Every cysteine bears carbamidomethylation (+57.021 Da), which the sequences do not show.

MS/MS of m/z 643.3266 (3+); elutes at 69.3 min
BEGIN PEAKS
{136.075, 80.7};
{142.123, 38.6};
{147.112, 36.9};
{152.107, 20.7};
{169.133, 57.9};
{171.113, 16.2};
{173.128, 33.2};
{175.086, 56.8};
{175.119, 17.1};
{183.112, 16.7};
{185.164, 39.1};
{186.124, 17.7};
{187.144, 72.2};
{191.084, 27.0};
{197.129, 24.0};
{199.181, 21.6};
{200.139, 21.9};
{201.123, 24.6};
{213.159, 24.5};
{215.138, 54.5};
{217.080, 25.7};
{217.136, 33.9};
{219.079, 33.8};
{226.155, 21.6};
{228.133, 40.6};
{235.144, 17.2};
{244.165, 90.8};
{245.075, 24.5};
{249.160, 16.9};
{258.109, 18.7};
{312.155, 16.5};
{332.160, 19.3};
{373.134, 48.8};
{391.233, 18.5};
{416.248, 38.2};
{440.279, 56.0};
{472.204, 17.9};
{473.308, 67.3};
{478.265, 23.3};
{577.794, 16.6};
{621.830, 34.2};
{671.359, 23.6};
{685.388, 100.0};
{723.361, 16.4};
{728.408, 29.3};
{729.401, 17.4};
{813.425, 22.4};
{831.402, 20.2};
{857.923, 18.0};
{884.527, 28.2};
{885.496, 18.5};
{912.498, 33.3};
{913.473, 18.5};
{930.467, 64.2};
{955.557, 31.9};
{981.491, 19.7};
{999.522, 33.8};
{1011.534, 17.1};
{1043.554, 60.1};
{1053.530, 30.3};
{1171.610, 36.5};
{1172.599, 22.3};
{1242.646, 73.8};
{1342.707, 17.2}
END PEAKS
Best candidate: LTDEQVAQLSDHLSFPK (strong)
Chemical formula: C85H134N22O29; Calculated monoisotopic mass: 1926.9687 Da; Precursor error: -5.6 ppm; Intensity explained: 38%; Bond coverage: 11 of 16; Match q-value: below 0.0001; Source protein: Sulfotransferase domain-containing protein (100116480, A0A7M7GCU1); Location: 240-256; Organism: Nasonia vitripennis; Precursor neutral mass: 1926.958 Da; Order not fixed by the main ion series: L1-T2, D3-Q5, S10-D11, H12-L13
Ions assigned:
y1	147.112
y2	244.165
y3	391.233
y4	478.265
y6	728.408
y8	930.467
y9	1043.554
y10	1171.610
y11	1242.646
y11(2+)	621.830
y12(2+)	671.359
b2	215.138
y2-H2O	226.155
y10-NH3(2+)	577.794
b2-H2O	197.129
b3-H2O	312.155
b9-NH3	981.491
a2	187.144
internal-SFP	332.160
internal-DEQ	373.134
internal-DEQV	472.204

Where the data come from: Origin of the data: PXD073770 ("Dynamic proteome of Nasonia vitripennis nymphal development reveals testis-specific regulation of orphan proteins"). Sampled organism(s): Nasonia vitripennis. The protein sample was treated with trypsin for digestion. The mass spectrometer used for acquisition was Q Exactive HF.